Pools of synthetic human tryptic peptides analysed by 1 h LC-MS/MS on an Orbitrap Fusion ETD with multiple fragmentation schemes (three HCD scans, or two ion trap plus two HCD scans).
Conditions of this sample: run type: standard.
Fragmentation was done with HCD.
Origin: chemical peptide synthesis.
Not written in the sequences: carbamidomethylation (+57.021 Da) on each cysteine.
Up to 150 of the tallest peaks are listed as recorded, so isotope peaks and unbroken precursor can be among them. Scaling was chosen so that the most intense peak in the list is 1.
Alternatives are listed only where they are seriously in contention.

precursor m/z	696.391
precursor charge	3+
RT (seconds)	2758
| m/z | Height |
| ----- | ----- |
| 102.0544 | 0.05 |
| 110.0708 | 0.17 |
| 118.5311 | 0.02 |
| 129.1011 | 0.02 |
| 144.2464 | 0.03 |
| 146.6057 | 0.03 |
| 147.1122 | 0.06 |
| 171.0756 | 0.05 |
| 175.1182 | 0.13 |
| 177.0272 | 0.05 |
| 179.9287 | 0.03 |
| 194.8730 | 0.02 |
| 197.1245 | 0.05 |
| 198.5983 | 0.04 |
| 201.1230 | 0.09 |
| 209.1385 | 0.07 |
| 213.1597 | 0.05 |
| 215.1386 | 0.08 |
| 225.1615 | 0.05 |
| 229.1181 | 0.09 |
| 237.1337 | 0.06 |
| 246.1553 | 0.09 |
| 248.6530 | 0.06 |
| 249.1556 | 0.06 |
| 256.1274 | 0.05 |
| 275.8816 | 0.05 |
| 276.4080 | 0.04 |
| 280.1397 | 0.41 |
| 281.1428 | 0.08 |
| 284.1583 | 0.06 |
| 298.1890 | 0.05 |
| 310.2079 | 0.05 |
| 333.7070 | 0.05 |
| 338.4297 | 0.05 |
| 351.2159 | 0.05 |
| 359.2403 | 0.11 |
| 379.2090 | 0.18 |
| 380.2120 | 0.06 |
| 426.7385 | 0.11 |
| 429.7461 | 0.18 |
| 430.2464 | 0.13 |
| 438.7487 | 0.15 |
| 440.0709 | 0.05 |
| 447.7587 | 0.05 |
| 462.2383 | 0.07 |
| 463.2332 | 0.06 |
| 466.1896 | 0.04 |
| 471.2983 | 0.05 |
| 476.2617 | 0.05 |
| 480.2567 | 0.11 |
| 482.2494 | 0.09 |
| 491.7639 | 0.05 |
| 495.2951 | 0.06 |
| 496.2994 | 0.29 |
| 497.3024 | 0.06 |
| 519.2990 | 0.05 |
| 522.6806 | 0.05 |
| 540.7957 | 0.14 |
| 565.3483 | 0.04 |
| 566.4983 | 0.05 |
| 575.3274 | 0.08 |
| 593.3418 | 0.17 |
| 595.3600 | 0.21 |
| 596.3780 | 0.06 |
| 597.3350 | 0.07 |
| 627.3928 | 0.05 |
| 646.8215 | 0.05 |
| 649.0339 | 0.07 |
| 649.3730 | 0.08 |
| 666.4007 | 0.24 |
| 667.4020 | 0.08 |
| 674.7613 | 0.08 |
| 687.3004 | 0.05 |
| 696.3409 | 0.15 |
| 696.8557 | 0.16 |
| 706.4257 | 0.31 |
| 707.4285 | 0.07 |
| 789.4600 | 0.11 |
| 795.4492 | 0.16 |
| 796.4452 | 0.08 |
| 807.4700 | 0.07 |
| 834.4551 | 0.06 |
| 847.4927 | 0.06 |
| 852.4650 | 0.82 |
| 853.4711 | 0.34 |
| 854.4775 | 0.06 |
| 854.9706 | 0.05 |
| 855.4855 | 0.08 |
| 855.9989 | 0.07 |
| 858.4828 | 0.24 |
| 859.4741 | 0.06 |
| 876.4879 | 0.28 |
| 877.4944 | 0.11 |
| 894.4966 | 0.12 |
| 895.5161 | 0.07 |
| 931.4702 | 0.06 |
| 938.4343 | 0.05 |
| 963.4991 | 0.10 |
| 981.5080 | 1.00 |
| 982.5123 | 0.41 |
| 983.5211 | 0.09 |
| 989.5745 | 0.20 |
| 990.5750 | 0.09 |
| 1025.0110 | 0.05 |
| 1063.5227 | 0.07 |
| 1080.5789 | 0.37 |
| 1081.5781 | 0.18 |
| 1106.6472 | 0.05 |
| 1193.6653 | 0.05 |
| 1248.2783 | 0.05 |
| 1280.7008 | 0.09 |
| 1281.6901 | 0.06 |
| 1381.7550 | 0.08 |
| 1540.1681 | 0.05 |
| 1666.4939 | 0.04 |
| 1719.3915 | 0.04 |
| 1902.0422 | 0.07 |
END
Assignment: AAHVTLLTSLVEGEAVHLAR
Confidence: 99%
Modified residues: none
Monoisotopic mass: 2086.1535 Da
Matched intensity: 74%
Bonds covered: 18 of 19
Assignments:
imm(E)	102.0544
imm(H)	110.0708
y1	175.1182
VT internal	201.1230
HV-CO internal	209.1385
LV internal	213.1597
TL internal	215.1386
VE internal	229.1181
HV internal	237.1337
y2	246.1553
y4 2+	248.6530
b3	280.1397
b3 isotope	281.1428
y5 2+	298.1890
y6 2+	333.7070
a4	351.2159
y3	359.2403
b4	379.2090
b4 isotope	380.2120
y8 2+	426.7385
b9-H2O 2+	438.7487
b9 2+	447.7587
b5-H2O	462.2383
b5	480.2567
y9-H2O 2+	482.2494
b10-H2O 2+	495.2951
y4	496.2994
y4 isotope	497.3024
y10 2+	540.7957
a6	565.3483
b6-H2O	575.3274
b6	593.3418
y5	595.3600
y11 2+	597.3350
y18 3+	649.0339
y18 3+ isotope	649.3730
y6	666.4007
y6 isotope	667.4020
b7	706.4257
b7 isotope	707.4285
b8-H2O	789.4600
y7	795.4492
b8	807.4700
y8-H2O	834.4551
y8	852.4650
y8 isotope	853.4711
y8 2nd isotope	854.4775
b9-H2O	876.4879
b9-H2O isotope	877.4944
b9	894.4966
y17-H2O 2+	895.5161
y9-H2O	963.4991
y9	981.5080
y9 isotope	982.5123
y9 2nd isotope	983.5211
b10-H2O	989.5745
b10-H2O isotope	990.5750
y10	1080.5789
y10 isotope	1081.5781
b11	1106.6472
y11	1193.6653
y12	1280.7008
y13	1381.7550